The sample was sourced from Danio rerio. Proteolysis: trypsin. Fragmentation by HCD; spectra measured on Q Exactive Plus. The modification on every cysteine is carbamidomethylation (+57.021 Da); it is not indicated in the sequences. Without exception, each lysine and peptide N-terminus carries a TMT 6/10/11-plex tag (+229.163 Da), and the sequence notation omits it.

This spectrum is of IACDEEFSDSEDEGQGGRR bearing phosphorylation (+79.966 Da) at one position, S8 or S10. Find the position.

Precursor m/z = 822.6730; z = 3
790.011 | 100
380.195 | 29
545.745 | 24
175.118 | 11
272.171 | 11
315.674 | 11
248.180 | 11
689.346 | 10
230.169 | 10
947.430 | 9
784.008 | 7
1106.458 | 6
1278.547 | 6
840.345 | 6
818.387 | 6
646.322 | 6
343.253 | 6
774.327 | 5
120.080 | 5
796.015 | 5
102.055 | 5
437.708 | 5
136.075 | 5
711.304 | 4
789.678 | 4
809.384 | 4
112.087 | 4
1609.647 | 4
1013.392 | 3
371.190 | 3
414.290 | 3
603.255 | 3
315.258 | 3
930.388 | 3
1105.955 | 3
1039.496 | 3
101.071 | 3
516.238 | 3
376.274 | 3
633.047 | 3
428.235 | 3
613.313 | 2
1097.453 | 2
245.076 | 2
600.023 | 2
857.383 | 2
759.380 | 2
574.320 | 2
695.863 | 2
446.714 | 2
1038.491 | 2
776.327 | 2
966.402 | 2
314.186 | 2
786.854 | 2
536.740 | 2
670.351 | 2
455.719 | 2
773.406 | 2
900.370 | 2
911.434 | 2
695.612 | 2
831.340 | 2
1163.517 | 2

It sits on S8: IACDEEFS[Phospho]DSEDEGQGGRR. Localization to S8 is in line with y10^2 at 545.745 and y11^2 at 603.255; localization to S10 is not.

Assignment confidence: high, 98%
Assignments: 790.011 p-98^3, 380.195 y7^2, 545.745 y10^2, 175.118 y1, 315.674 y6^2, 689.346 b4, 230.169 intact tag, 947.430 b6, 1278.547 b9-98, 840.345 y15-98^2, 818.387 b5, 343.253 b1, 120.080 F immonium, 102.055 E immonium, 437.708 y8^2, 711.304 y13-98^2, 112.087 R-17 immonium, 1609.647 b12-98, 1013.392 y18-98^2, 371.190 y7-18^2, 414.290 b2, 603.255 y11^2, 315.258 a1, 101.071 Q immonium, 428.235 y4-17, 613.313 y6-17, 1097.453 b18-98^2, 245.076 internal DE, 857.383 y8-17, 759.380 y7, 574.320 b3, 536.740 y10-18^2, 1163.517 b8-98